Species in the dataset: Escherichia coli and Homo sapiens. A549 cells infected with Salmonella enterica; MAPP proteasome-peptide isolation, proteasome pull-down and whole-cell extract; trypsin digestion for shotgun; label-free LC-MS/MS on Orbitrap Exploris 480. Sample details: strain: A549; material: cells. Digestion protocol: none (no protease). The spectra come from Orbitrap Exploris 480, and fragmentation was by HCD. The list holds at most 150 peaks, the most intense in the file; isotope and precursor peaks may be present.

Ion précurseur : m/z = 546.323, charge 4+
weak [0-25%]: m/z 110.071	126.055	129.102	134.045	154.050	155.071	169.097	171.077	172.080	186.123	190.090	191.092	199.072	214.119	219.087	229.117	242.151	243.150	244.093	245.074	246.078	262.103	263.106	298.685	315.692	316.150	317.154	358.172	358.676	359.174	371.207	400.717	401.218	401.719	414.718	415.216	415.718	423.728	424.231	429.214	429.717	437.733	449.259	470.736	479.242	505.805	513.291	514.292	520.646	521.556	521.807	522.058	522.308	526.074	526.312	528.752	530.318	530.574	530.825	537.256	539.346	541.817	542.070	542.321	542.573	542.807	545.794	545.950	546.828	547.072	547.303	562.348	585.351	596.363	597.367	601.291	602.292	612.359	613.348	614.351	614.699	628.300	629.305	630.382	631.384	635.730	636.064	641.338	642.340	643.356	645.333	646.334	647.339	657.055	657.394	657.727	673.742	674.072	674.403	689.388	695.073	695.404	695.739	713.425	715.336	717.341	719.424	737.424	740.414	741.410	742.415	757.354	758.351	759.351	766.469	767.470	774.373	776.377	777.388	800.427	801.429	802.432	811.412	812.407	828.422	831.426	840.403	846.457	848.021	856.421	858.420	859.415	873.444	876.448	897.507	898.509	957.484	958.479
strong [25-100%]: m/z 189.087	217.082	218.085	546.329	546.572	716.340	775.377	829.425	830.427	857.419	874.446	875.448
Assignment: VNKM[Oxidation]KKEGKLIMGIGHRVK [90%]
Modified residues: oxidation on M4
Cleavages seen: 11 of 18
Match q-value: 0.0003
Taxon: Homo sapiens
Precursor neutral mass: 2181.263 Da
Order not shown by the fragments: M4-K6, E7-K9, H16-K19
Marked peaks: 110.071 immonium H, 129.102 y_1-H2O, 186.123 a_2, 214.119 b_2, 298.685 y_5++, 449.259 y_8++, 505.805 y_9++, 521.556 y_18++++, 521.807 y_18++++ isotope, 522.058 y_18++++ 2nd isotope, 522.308 y_18++++ 3rd isotope, 539.346 y_4, 541.817 p-H2O++++, 542.070 p-NH3++++, 542.321 p-NH3++++ isotope, 542.573 p-NH3++++ 2nd isotope, 562.348 y_10++, 596.363 y_5, 597.367 y_5 isotope, 614.351 y_16+++, 657.055 y_17+++, 657.394 y_17+++ isotope, 657.727 y_17+++ 2nd isotope, 695.073 y_18+++, 695.404 y_18+++ isotope, 695.739 y_18+++ 2nd isotope, 719.424 y_13++, 737.424 b_13++, 766.469 y_7, 767.470 y_7 isotope, 897.507 y_8, 898.509 y_8 isotope
Probably co-isolated: SEVERNLQD/2 at m/z 545.26, with 134.045 y_1, 217.082 b_2, 262.103 y_2, 316.150 b_3, 601.291 b_5, 645.333 y_5, 715.336 b_6, 774.373 y_6, 828.422 b_7, 873.444 y_7